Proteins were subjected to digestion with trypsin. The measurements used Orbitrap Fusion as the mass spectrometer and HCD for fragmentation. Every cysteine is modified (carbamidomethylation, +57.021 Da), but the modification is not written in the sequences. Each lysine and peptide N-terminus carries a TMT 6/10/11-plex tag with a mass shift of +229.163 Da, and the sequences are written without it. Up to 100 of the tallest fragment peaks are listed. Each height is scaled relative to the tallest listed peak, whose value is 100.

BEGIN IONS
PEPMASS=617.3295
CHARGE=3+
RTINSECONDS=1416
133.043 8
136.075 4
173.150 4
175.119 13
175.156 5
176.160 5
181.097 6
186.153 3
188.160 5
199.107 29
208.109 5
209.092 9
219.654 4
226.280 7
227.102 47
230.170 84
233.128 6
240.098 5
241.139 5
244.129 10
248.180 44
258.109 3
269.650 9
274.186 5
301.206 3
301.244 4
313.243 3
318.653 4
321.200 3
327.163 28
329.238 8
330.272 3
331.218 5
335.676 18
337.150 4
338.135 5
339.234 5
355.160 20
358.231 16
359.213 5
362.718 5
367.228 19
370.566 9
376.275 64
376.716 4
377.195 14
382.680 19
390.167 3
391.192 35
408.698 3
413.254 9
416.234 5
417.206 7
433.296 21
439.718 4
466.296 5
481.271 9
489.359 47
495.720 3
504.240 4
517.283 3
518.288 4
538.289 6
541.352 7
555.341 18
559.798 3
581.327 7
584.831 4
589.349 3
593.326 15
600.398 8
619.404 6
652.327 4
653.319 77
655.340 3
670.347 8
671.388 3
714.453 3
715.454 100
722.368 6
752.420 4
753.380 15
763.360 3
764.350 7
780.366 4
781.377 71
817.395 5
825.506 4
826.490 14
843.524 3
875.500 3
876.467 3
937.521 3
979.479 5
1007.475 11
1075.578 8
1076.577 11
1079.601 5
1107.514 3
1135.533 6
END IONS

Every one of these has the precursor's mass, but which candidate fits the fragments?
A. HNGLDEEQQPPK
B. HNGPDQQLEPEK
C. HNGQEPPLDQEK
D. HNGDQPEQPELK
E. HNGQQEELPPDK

D fits best.

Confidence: 99%
Identified fragments: y4+ 715.45; whole tag 230.17; b4+ 653.32; b5+ 781.38; y1+ 376.28; y2+ 489.36; internal PE 227.10; b5++ 391.19; internal PE-CO 199.11; b4++ 327.16; internal QPE 355.16; b5-NH3++ 382.68; b1+ 367.23; y4++ 358.23; a5+ 753.38; y5-NH3+ 826.49; b7+ 1007.48; b2+ 481.27; b3++ 269.65; internal PE-H2O 209.09; y5-H2O++ 413.25; b5-NH3+ 764.35; b3+ 538.29; b8+ 1135.53; a7+ 979.48; a1+ 339.23; b2++ 241.14; internal EQ-H2O 240.10; internal QPE-H2O 337.15; b4-NH3++ 318.65; y5-H2O+ 825.51; b6++ 439.72; b7++ 504.24; b5-H2O+ 763.36; internal EQ 258.11